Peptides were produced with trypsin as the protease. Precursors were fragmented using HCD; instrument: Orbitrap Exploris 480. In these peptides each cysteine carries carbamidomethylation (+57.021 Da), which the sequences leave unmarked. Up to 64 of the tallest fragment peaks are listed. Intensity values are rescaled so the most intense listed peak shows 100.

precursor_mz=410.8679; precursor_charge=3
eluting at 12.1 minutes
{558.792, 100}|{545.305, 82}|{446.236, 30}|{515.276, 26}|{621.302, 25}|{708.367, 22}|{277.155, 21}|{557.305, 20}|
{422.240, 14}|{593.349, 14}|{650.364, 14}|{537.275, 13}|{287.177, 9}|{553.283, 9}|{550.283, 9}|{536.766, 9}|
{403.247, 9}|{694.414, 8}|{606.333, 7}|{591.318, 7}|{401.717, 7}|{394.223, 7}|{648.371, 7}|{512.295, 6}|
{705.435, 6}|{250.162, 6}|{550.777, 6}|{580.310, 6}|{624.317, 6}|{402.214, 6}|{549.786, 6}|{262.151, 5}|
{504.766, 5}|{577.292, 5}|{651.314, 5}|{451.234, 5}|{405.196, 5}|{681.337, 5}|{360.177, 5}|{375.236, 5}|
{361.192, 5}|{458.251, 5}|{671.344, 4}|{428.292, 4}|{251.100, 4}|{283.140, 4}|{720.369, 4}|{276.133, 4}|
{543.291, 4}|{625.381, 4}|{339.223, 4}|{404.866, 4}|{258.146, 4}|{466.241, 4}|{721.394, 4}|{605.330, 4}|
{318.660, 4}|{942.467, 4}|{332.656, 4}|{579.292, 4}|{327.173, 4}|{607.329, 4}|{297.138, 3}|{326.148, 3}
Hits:
1) GTGNM(+15.99)ELHLSR	highly likely, 90%
Mods: oxidation on M5
Chemical formula: C49H83N17O18S
Calculated mass: 1229.5823 Da
Precursor mass error: -0.3 ppm
Matched intensity: 7%
Neutral mass: 1229.582 Da
Stretches of unproven order: G1-T2, G3-N4, M5-E6, S10-R11
Ion assignments:
mz,ion
536.766,y9++
512.295,y4+
262.151,y2+
504.766,y9-CH4SO++
451.234,y7++
405.196,prec-NH3+++
375.236,y3+
625.381,y5+
404.866,prec-H2O+++